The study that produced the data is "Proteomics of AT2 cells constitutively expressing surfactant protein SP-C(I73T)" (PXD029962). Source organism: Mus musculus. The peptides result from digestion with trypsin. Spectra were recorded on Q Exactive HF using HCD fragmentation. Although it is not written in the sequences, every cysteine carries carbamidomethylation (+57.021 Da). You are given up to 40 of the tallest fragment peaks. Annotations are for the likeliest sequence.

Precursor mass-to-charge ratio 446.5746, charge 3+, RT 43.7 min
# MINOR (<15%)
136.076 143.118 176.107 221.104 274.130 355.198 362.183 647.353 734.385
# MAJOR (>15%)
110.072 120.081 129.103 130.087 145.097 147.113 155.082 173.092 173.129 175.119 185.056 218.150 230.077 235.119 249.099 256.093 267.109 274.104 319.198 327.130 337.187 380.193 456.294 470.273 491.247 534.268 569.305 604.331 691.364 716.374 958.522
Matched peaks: immonium H at 110.072; y(1)-H2O at 129.103; y(1)-NH3 at 130.087; int. TA-CO at 145.097; y(1) at 147.113; int. PG at 155.082; int. TA at 173.092; y(2) at 218.150; int. HP at 235.119; int. EH-H2O at 249.099; int. GDT-H2O at 256.093; int. EH at 267.109; int. GDT at 274.104; y(3) at 319.198; int. PGLS at 355.198; b(3)-H2O at 362.183; b(3) at 380.193; y(5) at 491.247; b(5) at 534.268; y(6) at 604.331; b(6) at 647.353; y(7) at 691.364; b(7)-H2O at 716.374; b(7) at 734.385; y(10) at 958.522
Putative IDs:
1. IEHPGLSIGDTAK	0.99
Modified residues: none; Elemental formula: C58H96N16O20; Theoretical neutral mass: 1336.6987 Da; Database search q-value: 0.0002; Residues whose order the peaks leave open: I1-H3, P4-G5, G9-D10